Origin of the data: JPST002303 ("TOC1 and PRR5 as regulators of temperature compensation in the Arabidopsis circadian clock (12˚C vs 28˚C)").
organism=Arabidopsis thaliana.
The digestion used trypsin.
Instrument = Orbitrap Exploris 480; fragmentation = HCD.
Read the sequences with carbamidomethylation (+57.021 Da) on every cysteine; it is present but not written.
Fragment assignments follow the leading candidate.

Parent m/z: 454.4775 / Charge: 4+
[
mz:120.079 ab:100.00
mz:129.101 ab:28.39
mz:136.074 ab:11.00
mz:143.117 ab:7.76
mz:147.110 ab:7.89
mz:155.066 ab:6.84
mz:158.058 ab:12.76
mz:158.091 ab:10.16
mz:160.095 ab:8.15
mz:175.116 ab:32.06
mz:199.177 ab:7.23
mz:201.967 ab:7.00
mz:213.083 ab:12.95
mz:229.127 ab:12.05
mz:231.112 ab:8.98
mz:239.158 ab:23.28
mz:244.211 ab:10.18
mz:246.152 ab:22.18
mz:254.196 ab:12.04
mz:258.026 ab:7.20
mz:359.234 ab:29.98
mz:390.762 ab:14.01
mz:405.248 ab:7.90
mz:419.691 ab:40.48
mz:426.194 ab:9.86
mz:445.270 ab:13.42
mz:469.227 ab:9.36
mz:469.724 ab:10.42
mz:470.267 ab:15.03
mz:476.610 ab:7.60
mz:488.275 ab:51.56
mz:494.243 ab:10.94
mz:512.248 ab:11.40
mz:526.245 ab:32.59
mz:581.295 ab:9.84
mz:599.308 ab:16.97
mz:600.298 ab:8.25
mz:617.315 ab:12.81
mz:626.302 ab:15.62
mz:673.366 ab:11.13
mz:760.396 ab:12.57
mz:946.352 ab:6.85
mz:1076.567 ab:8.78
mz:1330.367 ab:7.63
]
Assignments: 175.116 -> y1; 246.152 -> y2; 359.234 -> y3; 488.275 -> y4; 617.315 -> y5; 626.302 -> b5; 419.691 -> b7²⁺; 469.227 -> b8²⁺; 526.245 -> b9²⁺; 158.091 -> y1-NH3; 229.127 -> y2-NH3; 470.267 -> y4-H2O; 599.308 -> y5-H2O; 213.083 -> int. PD; 426.194 -> int. PDVN; 120.079 -> F immonium
Candidate sequences:
- KM[Oxidation]NVHPDVNFEELAR 0.99
Mass error: +1.5 ppm
Intensity explained: 59%
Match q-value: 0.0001
Residues whose order the peaks leave open: K1-H5, P6-D7